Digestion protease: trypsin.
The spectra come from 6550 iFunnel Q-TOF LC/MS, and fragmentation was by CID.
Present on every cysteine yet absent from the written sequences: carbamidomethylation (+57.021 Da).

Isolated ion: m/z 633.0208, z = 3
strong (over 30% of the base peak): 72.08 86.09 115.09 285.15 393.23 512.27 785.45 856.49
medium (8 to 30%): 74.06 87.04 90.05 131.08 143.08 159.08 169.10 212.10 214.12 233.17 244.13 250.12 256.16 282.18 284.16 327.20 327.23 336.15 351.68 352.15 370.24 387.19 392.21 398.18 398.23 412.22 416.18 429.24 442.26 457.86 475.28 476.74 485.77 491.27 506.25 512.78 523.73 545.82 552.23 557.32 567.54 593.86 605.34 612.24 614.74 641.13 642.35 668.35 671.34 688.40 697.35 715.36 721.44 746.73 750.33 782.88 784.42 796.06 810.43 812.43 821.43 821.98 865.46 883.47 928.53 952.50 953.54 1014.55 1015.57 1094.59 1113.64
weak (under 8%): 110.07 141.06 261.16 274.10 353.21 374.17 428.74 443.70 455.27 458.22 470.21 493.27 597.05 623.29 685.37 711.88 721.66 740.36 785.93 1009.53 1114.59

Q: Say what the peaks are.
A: 74.06 = y1++, 475.28 = y4, 688.40 = y6, 785.45 = y7, 393.23 = y7++, 856.49 = y8, 428.74 = y8++, 1014.55 = y10, 1113.64 = y11, 557.32 = y11++, 785.93 = y16++, 821.43 = y17++, 143.08 = b2, 256.16 = b3, 327.20 = b4, 671.34 = b8, 784.42 = b9, 883.47 = b10, 605.34 = y12-NH3++, 812.43 = y17-H2O++, 952.50 = b11-H2O, 1094.59 = b13-H2O, 115.09 = a2, 131.08 = int. GT-CO, 159.08 = int. GT, 169.10 = int. AP, 214.12 = int. NV, 274.10 = int. GTD, 387.19 = int. GTDI, 72.08 = V immonium, 86.09 = L/I immonium, 1015.57 = y10 iso1

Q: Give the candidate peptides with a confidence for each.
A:
1. AAIAAGTDIVSAAPNVSLQK 0.99